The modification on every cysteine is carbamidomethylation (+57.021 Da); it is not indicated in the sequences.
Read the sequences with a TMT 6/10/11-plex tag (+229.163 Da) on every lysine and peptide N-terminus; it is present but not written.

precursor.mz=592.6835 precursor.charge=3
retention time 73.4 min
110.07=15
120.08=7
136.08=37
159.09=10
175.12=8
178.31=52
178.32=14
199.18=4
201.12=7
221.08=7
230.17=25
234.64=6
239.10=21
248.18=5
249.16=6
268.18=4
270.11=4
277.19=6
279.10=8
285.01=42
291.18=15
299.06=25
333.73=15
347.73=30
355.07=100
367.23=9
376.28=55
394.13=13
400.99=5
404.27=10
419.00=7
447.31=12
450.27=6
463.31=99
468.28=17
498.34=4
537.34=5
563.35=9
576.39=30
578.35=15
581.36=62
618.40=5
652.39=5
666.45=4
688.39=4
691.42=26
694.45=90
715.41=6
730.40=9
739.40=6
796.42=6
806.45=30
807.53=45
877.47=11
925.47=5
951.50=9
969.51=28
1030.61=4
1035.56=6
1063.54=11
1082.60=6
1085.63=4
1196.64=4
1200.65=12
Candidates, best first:
#1 HTLIIYDDLSK 0.99
Modifications: only the fixed ones; Calculated monoisotopic mass: 1775.0235 Da; Precursor mass error: +2.9 ppm; Bond coverage: 10 of 10; Precursor neutral mass: 1775.029 Da
Explained peaks:
ion	m/z
y2	463.31
b4	694.45
b3	581.36
y1	376.28
b5	807.53
Y immonium	136.08
b4 2+	347.73
y5	806.45
y3	576.39
y6	969.51
y4	691.42
intact tag	230.17
b2	468.28
b3 2+	291.18
H immonium	110.07
internal-YDD	394.13
b8	1200.65
b5 2+	404.27
b1	367.23
b3-H2O	563.35
y6-H2O	951.50
internal-YD	279.10
internal-LS	201.12
b2-H2O	450.27
y7	1082.60
b2 2+	234.64
a4	666.45
b7	1085.63

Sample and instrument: Material from Arabidopsis thaliana was analysed. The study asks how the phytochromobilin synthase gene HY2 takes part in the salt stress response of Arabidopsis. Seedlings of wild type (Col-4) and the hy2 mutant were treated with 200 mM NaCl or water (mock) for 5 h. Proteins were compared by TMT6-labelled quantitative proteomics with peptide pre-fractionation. Conditions of this sample: strain: Col-4; material: seedlings; genotype: wild type; medium: half-strength Murashige and Skoog, 1% sucrose, agar; fraction: 5. The protein sample was treated with trypsin for digestion. Fragmentation by HCD; spectra measured on Orbitrap Fusion Lumos.